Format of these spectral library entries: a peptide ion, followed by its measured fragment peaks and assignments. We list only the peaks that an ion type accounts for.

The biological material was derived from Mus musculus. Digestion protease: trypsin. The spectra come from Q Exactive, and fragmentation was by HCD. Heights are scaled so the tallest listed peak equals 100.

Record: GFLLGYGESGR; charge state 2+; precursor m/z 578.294
136.076 3 imm(Y)
175.119 4 y1
177.102 24 a2
205.097 29 b2
318.181 31 b3
319.176 5 y3
505.237 17 y5
668.300 19 y6
725.321 100 y7
838.405 43 y8
951.494 10 y9
Match probability: 0.99

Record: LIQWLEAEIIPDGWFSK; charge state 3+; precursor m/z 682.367
147.113 3 y1
159.092 4 imm(W)
185.092 2 PD-CO internal
199.181 11 a2
201.087 4 EA internal
213.087 5 PD internal
227.176 6 b2
234.145 7 y2
242.150 3 IQ internal
243.134 3 LE internal
244.109 4 GW internal
270.108 6 PDG internal
272.176 2 WL-CO internal
300.171 3 WL internal
314.172 3 LEA internal
315.144 4 QW internal
330.129 3 EAE internal
355.235 10 b3
359.134 3 DGW internal
363.202 2 y3-H2O
381.214 13 y3
410.185 2 y7-NH3(2+)
418.701 27 y7(2+)
427.256 2 AEII internal
443.214 3 LEAE internal
456.187 9 PDGW internal
541.315 9 b4
557.270 3 QWLE internal
567.293 3 y4
603.256 8 PDGWF internal
624.314 22 y5
654.401 7 b5
690.289 3 PDGWFS internal
739.341 17 y6
783.440 8 b6
818.387 5 y7-H2O
836.395 100 y7
854.480 11 b7
949.479 8 y8
965.507 3 b8-H2O
983.522 25 b8
1062.568 2 y9
1096.609 4 b9
Match probability: 0.99

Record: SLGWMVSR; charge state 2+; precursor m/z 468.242
158.092 1 y1-NH3
159.092 13 imm(W)
173.128 100 a2
175.119 10 y1
187.106 1 VS internal
201.123 16 b2
216.113 8 GW-CO internal
240.133 1 b3-H2O
244.108 11 GW internal
245.124 4 y2-NH3
258.144 5 b3
262.151 5 y2
344.193 2 y3-NH3
361.218 12 y3
375.148 6 GWM internal
416.231 2 a4
444.224 1 b4
475.237 1 y4-NH3
492.260 35 y4
678.338 12 y5
717.348 2 y6-H2O
718.339 2 y6-NH3
735.360 87 y6
848.448 2 y7
Match probability: 0.99

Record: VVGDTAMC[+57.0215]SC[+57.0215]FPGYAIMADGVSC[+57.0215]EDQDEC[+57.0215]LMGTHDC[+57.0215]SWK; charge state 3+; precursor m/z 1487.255
171.149 65 a2
173.091 19 TA internal
199.144 36 b2
272.124 20 VGD internal
274.101 23 GDT internal
304.132 12 TAM internal
318.145 27 PGY internal
345.140 27 GDTA internal
371.191 22 b4
373.172 15 VGDT internal
389.180 42 PGYA internal
403.204 12 y3-NH3
476.183 20 VSC[+57.0215]E internal
502.265 30 PGYAI internal
525.268 14 b6-H2O
543.279 40 b6
580.255 54 y4
633.306 20 PGYAIM internal
695.278 37 y5
832.340 44 y6
933.389 26 y7
990.406 100 y8
1121.448 54 y9
1129.408 16 y18(2+)
1228.469 16 b11
1234.534 19 y10
1264.977 12 y21(2+)
1394.570 18 y11
1523.608 47 y12
1616.648 29 b15
1638.647 23 y13
1749.671 16 y14-NH3
1766.705 33 y14
1881.711 14 y15
2170.776 13 y17
2257.834 25 y18
2413.939 34 y20
2599.969 12 y22
Match probability: 0.99